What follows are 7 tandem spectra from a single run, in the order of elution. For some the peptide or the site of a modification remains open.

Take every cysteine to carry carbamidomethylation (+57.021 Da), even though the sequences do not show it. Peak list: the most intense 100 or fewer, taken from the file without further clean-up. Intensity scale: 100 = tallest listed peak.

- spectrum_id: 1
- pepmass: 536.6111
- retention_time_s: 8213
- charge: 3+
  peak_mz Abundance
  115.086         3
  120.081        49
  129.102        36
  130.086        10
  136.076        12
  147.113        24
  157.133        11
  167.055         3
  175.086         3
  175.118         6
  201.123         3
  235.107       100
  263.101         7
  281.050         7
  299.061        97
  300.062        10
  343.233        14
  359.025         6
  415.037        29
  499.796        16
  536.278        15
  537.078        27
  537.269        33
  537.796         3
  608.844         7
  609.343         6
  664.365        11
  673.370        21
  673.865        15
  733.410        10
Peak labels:
y1 +K 147.113
y3 +PV 343.233
y6 +YNL 733.410
y8++ +HK 499.796
y10++ +FA 608.844
y11++ +E 673.370
b2 +DF 263.101
y1-H2O 129.102
y1-NH3 130.086
y11-H2O++ 664.365
a2 235.107
imm. F 120.081
imm. Y 136.076
y10++ isotope 609.343
y11++ isotope 673.865
Best match: DFEFAHKYNLPVK [0.99]
Theoretical neutral mass: 1606.8144 Da
Share of listed intensity explained: 57%
Backbone bonds with an ion: 6 of 12
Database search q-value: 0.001
Taxon: Pseudomonas putida

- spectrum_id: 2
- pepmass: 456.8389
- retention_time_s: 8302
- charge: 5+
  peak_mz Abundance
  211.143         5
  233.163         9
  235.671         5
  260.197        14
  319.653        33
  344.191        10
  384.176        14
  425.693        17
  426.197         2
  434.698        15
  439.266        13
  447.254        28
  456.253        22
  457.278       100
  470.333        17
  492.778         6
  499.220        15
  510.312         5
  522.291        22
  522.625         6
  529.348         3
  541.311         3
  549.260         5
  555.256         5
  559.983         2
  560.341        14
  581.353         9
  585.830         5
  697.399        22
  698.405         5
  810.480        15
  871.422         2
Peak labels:
y2 +LK 260.197
y4 +PL 470.333
y4++ 235.671
y8++ 492.778
y10++ +SV 585.830
b5++ 319.653
b6++ +E 384.176
b7++ +T 434.698
b8++ +E 499.220
b14+++ 555.256
b7-H2O++ 425.693
int(PL) 211.143
b7-H2O++ isotope 426.197
Best match: HRQTDETELSVHETFPLLK [0.50]; else HRQTDETELSVHETFPLIK [0.50]

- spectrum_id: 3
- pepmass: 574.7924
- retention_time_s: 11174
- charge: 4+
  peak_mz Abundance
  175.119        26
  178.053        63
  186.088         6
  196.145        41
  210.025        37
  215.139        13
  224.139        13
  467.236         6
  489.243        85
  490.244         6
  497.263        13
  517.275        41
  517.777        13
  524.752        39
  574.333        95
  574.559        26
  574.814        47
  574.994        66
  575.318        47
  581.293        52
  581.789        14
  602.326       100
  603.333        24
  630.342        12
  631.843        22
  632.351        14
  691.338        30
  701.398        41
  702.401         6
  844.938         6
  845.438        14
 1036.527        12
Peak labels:
y1 +R 175.119
y4 +ANH 497.263
y6 +GH 691.338
y8++ +LE 467.236
y9++ +D 524.752
y10++ +L 581.293
y10++ isotope 581.789
Best match: TDVLHQLDNVLDLEGHANHR [0.90]
Theoretical neutral mass: 2295.1356 Da
Share of listed intensity explained: 18%
Backbone bonds with an ion: 6 of 19
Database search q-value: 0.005
Taxon: Pseudomonas putida

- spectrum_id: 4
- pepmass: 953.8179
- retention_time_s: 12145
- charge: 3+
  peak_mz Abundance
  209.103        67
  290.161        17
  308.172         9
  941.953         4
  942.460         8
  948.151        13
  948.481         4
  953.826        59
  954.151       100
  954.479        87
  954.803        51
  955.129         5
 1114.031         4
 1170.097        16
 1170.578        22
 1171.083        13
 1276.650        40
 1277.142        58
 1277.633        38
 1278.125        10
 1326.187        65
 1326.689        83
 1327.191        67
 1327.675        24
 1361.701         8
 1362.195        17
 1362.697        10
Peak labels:
y16++ 941.953
y20++ 1170.097
y23++ +GGV 1276.650
y24++ +V 1326.187
y25++ +A 1361.701
b2 +HA 209.103
b3 +V 308.172
b3-H2O 290.161
p-NH3+++ 948.151
p+++ 953.826
y16++ isotope 942.460
p-NH3+++ isotope 948.481
y23++ isotope 1277.142
y24++ isotope 1326.689
y24++ 2nd isotope 1327.191
y25++ isotope 1362.195
y25++ 2nd isotope 1362.697
Best match: HAVGGVLETLPASMAFLCPNVNSYRR [0.60]

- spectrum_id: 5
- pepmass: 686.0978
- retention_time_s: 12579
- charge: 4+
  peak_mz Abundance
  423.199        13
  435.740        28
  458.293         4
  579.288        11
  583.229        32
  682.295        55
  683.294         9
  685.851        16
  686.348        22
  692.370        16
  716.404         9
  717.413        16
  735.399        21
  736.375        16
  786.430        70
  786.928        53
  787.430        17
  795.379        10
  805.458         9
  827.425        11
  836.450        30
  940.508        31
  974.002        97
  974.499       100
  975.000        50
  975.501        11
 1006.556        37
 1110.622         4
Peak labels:
y4 579.288
y5 +I 692.370
y6 +L 805.458
y13++ 786.430
y16++ +PYD 974.002
b4 423.199
b5 +C 583.229
b6 +V 682.295
b7 +L 795.379
b6 isotope 683.294
y13++ isotope 786.928
y13++ 2nd isotope 787.430
y16++ isotope 974.499
y16++ 2nd isotope 975.000
y16++ 3rd isotope 975.501
Best match: HDAVCVLPYDPARDEVVLIEQFR [0.90]
Theoretical neutral mass: 2740.3643 Da
Share of listed intensity explained: 69%
Backbone bonds with an ion: 8 of 22
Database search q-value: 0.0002
Taxon: Pseudomonas putida

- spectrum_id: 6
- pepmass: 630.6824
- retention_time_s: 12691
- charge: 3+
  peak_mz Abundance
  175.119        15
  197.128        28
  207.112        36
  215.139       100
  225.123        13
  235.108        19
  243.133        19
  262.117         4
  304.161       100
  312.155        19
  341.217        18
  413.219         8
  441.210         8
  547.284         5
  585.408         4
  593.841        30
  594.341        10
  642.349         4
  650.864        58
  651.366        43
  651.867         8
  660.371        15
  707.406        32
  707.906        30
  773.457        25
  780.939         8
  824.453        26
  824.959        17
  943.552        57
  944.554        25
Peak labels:
y1 +R 175.119
y2 +E 304.161
y4 +KD 547.284
y5 +L 660.371
y6 +L 773.457
y8 +GI 943.552
y11++ +SGV 593.841
y12++ +N 650.864
y13++ +L 707.406
y14++ +F 780.939
y15++ +S 824.453
b2 +EL 243.133
y5-H2O 642.349
b2-H2O 225.123
b3-H2O 312.155
a2 215.139
int(SF-CO) 207.112
int(SF) 235.108
y11++ isotope 594.341
y12++ isotope 651.366
y12++ 2nd isotope 651.867
y13++ isotope 707.906
y15++ isotope 824.959
y8 isotope 944.554
Best match: ELSFLNSGVGILLKDER [0.99]
Theoretical neutral mass: 1889.0258 Da
Share of listed intensity explained: 91%
Backbone bonds with an ion: 11 of 16
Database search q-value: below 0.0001

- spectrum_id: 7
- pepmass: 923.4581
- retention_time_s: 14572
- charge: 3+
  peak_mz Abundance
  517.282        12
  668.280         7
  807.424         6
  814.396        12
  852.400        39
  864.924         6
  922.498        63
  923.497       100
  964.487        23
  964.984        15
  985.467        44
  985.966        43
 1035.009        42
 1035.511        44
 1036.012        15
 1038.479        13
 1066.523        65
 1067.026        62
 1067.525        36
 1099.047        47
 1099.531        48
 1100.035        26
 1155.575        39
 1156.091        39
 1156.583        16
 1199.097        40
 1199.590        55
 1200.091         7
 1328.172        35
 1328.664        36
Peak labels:
y4 517.282
y13++ 814.396
y16++ +QVD 985.467
y17++ +V 1035.009
y18++ +Q 1099.047
y19++ +L 1155.575
y20++ +S 1199.097
y16++ isotope 985.966
y17++ isotope 1035.511
y17++ 2nd isotope 1036.012
y20++ isotope 1199.590
y20++ 2nd isotope 1200.091
Best match: VGNTSLQVQVDVFVENMYLDGRER [0.90]
Theoretical neutral mass: 2767.3599 Da
Share of listed intensity explained: 39%
Backbone bonds with an ion: 7 of 23
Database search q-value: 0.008
Taxon: Pseudomonas putida

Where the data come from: Origin (species): Pseudomonas putida KT2440. Conditions of this sample: strain: PaW85 (KT2440 isogenic); material: whole cells; genotype: truA deletion; medium: M9 glucose + casamino acids; time: mid-log phase. The protease used was trypsin. The mass spectrometer used for acquisition was LTQ Orbitrap XL.